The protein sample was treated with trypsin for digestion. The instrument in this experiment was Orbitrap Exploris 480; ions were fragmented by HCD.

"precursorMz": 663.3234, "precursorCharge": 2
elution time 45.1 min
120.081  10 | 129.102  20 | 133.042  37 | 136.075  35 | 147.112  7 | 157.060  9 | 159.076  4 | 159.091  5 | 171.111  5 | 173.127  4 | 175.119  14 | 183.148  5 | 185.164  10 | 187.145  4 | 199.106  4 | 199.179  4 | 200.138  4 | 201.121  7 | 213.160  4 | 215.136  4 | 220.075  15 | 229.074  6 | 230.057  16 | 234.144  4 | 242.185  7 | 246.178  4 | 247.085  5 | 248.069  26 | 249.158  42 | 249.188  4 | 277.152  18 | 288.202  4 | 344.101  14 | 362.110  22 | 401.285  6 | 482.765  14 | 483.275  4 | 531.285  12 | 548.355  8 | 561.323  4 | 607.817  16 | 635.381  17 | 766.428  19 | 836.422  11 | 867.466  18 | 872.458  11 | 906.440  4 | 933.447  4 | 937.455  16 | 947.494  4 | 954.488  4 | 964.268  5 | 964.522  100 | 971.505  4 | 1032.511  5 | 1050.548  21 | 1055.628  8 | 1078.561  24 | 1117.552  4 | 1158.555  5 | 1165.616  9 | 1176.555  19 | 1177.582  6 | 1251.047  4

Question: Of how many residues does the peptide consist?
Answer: The peptide is 11 residues long.

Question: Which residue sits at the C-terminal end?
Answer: That is arginine (R).

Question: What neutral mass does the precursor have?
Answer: Mass (neutral) 1324.632 Da, computed as (m/z − 1.00728) × 2.

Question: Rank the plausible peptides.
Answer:
  C[Carbamidomethyl]SNPTMSFIIR (very high)

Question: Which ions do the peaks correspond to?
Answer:
175.119 y1
288.202 y2
401.285 y3
548.355 y4
635.381 y5
766.428 y6
867.466 y7
964.522 y8
482.765 y8++
1078.561 y9
1165.616 y10
248.069 b2
362.110 b3
947.494 y8-NH3
531.285 y9-NH3++
230.057 b2-H2O
344.101 b3-H2O
133.042 a1
220.075 a2
171.111 PT-CO internal
199.106 PT internal
120.081 imm F